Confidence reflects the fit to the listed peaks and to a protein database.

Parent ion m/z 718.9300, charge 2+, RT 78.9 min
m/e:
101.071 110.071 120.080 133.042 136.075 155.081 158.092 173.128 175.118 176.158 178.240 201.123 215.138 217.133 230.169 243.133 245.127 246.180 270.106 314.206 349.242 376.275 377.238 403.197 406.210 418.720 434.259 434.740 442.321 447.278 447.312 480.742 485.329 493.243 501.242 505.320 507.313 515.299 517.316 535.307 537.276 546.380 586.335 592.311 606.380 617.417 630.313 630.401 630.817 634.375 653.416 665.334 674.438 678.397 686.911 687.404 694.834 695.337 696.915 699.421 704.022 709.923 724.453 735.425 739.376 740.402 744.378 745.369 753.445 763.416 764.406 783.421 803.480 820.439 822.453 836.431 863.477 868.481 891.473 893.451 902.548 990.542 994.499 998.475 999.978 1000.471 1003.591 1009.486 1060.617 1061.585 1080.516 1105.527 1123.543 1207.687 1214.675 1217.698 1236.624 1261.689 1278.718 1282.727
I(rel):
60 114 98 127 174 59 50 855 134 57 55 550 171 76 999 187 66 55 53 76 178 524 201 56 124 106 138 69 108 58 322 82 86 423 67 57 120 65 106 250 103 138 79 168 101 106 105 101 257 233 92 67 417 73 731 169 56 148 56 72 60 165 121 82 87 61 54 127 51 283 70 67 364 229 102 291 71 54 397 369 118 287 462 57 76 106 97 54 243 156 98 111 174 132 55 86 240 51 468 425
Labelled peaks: 230.169 (whole tag), 376.275 (y1), 674.438 (y5), 891.473 (b7), 803.480 (y6), 447.312 (y2), 990.542 (b8), 763.416 (b5), 535.307 (b3), 1060.617 (y9), 634.375 (b4), 820.439 (b6), 377.238 (b1), 349.242 (a1), 709.923 (precursor-H2O²⁺), 1061.585 (b9), 546.380 (y3), 434.259 (b2), 507.313 (a3), 902.548 (y7), 617.417 (y4), 606.380 (a4), 120.080 (imm F), 1003.591 (y8), 735.425 (a5), 863.477 (a7)
Candidate: [+229.1629]-FGTVEGAVAK[+229.1629] - 0.99
Calculated monoisotopic mass: 1435.8441 Da | Error: +1.0 ppm | Explained intensity: 37% | Bonds covered: 9 of 9 | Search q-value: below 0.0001 | Protein match: Prostaglandin E synthase 2 (PTGES2, A0ABI7YMH3) | Position in protein: 293-302 | Measured neutral mass: 1435.845 Da | Residues the ladder does not order: none

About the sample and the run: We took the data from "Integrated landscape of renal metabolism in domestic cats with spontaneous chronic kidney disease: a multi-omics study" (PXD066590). Sample: Felis catus. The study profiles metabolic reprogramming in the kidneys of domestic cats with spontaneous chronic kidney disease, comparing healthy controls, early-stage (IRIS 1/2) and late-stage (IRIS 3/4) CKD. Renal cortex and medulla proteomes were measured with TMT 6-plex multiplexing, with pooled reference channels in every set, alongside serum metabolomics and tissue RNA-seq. Recorded for this sample: material: kidney cortex. The peptides result from digestion with trypsin. Mass spectrometer: Orbitrap Fusion Lumos.